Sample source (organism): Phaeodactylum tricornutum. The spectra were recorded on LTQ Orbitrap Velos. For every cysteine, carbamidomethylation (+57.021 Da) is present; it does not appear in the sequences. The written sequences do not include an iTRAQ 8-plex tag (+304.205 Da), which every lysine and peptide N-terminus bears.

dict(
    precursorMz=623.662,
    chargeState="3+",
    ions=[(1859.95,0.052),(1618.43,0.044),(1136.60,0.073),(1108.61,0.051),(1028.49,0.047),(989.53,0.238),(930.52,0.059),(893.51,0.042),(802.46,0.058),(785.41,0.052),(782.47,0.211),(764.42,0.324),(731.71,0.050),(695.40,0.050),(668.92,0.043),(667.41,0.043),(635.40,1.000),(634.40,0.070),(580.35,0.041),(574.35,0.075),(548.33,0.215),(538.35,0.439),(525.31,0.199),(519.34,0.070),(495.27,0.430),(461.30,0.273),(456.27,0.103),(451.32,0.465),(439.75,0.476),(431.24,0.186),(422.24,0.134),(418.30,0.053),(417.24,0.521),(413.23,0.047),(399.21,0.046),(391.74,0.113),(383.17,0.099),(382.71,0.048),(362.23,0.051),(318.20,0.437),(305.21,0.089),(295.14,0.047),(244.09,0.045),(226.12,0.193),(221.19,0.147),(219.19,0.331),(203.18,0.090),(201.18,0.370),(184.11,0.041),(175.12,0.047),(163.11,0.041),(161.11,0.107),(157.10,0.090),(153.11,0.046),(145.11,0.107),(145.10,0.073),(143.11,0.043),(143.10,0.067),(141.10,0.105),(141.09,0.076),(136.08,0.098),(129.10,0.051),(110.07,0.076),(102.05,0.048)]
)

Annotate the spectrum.
y(1): 451.32
y(2): 538.35
y(3): 635.40
y(3)++: 318.20
y(4): 782.47
y(4)++: 391.74
b(1): 362.23
b(2): 461.30
b(3): 548.33
b(4): 695.40
y(5)-NH3: 893.51
b(5)-H3PO4: 764.42
b(7)-H3PO4: 989.53
b(8)-H3PO4: 1136.60
a(4): 667.41
int. PQ: 226.12
intact tag: 305.21

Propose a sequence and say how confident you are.
- GVSFS[+79.9663]PQFPSK - 0.99

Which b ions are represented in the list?
b1, b2, b3 and b4.